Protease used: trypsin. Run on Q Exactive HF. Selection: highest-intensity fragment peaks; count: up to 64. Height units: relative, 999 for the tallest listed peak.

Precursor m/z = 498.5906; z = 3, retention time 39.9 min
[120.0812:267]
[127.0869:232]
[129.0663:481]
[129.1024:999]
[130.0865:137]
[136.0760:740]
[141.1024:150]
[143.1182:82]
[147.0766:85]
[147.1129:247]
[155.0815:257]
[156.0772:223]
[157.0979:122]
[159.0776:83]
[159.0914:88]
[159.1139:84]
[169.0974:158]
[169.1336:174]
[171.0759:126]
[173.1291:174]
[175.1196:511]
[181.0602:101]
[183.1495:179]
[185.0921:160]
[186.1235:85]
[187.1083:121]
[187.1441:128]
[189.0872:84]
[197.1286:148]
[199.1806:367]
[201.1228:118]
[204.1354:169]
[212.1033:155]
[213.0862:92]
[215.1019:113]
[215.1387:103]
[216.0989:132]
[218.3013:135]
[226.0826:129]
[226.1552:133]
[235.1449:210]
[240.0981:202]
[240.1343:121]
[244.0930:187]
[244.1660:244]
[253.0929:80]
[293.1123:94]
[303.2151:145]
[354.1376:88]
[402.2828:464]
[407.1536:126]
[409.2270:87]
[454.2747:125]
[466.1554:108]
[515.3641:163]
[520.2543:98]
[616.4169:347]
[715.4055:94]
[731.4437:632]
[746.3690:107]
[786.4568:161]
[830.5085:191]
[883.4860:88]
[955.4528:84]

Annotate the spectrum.
- 136.0760: imm. Y
- 175.1196: y1
- 240.0981: b2-H2O
- 303.2151: y2
- 402.2828: y3
- 515.3641: y4
- 616.4169: y5
- 731.4437: y6
- 830.5085: y7

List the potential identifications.
EQNEYVDTIVKR
ID confidence: firm, 99%

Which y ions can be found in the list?
y1, y2, y3, y4, y5, y6 and y7.